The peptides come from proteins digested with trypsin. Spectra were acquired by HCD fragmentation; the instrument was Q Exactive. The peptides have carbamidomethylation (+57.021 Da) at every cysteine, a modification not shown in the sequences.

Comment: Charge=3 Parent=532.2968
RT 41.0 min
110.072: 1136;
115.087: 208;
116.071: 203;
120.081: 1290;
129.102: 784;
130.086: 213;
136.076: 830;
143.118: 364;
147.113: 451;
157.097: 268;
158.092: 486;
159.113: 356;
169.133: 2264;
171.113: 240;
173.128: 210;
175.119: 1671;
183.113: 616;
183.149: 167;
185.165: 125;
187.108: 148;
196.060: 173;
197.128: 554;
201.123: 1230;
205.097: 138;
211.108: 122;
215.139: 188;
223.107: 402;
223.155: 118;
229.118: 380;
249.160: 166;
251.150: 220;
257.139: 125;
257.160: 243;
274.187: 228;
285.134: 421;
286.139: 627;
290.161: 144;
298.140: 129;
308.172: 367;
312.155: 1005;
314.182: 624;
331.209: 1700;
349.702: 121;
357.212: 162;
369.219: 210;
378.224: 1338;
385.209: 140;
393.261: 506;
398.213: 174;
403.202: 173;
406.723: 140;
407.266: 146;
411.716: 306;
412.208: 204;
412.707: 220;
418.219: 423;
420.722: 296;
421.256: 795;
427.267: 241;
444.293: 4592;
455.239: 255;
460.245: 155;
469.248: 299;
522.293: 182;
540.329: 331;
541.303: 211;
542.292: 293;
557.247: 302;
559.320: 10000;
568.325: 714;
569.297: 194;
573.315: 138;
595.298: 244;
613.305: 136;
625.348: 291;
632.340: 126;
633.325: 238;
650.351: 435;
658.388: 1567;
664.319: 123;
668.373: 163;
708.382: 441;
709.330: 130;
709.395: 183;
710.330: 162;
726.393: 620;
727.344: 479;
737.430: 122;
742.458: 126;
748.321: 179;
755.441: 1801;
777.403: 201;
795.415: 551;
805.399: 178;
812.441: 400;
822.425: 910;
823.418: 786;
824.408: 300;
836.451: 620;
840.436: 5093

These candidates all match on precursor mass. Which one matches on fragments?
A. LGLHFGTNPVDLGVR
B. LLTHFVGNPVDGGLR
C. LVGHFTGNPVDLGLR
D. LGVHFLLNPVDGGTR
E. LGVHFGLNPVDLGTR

Option A. Ion types: b and y; matched: 16 for A, 1 for B, 2 for C, 2 for D and 2 for E.

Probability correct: 0.98
Explained peaks: 110.072 is immonium H, 120.081 is immonium F, 129.102 is int(GV-CO), 143.118 is a(2), 157.097 is int(GV), 158.092 is y(1)-NH3, 169.133 is int(PV-CO), 171.113 is b(2), 175.119 is y(1), 197.128 is int(PV), 201.123 is int(DL-CO), 205.097 is int(FG), 223.155 is int(LH-CO), 229.118 is int(DL), 251.150 is int(LH), 257.139 is int(HF-CO), 257.160 is y(2)-NH3, 274.187 is y(2), 285.134 is int(HF), 286.139 is int(DLG), 308.172 is int(GLH), 312.155 is int(PVD), 314.182 is y(3)-NH3, 331.209 is y(3), 369.219 is y(7)-H2O²⁺, 378.224 is y(7)²⁺, 385.209 is int(VDLG), 393.261 is a(4), 411.716 is b(8)-H2O²⁺, 412.208 is b(8)-NH3²⁺, 420.722 is b(8)²⁺, 421.256 is b(4), 427.267 is y(4)-NH3, 444.293 is y(4), 455.239 is int(GLHF), 460.245 is b(9)-H2O²⁺, 469.248 is b(9)²⁺, 540.329 is a(5), 542.292 is y(5)-NH3, 559.320 is y(5), 568.325 is b(5), 625.348 is b(6), 658.388 is y(6), 708.382 is b(7)-H2O, 726.393 is b(7), 737.430 is y(7)-H2O, 755.441 is y(7), 812.441 is a(8), 822.425 is b(8)-H2O, 840.436 is b(8)